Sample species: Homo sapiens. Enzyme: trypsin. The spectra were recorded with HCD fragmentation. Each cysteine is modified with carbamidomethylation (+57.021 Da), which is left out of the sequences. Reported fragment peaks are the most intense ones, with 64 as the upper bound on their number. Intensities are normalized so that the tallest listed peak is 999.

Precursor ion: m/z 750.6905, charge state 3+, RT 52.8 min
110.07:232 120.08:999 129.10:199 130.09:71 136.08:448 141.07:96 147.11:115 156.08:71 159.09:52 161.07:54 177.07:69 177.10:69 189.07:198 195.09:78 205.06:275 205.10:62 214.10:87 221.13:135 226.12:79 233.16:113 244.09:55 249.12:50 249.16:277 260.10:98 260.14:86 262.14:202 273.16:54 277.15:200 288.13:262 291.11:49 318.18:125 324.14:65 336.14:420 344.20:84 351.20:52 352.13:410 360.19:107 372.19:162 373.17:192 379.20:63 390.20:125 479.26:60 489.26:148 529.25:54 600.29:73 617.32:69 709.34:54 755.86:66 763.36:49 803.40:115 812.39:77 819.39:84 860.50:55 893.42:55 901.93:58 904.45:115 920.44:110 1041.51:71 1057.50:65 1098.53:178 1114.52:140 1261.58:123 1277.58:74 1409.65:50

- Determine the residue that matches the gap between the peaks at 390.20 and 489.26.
  The interval measures 99.06 and matches valine (V), residue mass 99.07.

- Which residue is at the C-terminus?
  Lysine (K).

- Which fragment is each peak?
  147.11: y1 +K
262.14: y2 +D
390.20: y3 +Q
489.26: y4 +V
617.32: y5 +Q
803.40: y6 +W
904.45: y7 +T
1041.51: y8 +H
1098.53: y9 +G
1261.58: y10 +Y
893.42: y14^2
205.06: b2 +M(ox)G
352.13: b3 +F
129.10: y1-H2O
130.09: y1-NH3
372.19: y3-H2O
373.17: y3-NH3
600.29: y5-NH3
141.07: b2-CH4SO
288.13: b3-CH4SO
177.07: a2
324.14: a3
177.10: int. GF-CO
195.09: int. GH
205.10: int. GF
221.13: int. TF-CO
244.09: int. QD
249.12: int. TF
249.16: int. LY-CO
277.15: int. LY
318.18: int. GFL
110.07: imm(H)
120.08: imm(F)
136.08: imm(Y)
159.09: imm(W)

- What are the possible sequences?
  M(ox)GFLYLTFYGHTWQVQDK, 98%

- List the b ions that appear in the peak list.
  b2 and b3.

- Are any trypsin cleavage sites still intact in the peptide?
  Zero missed sites.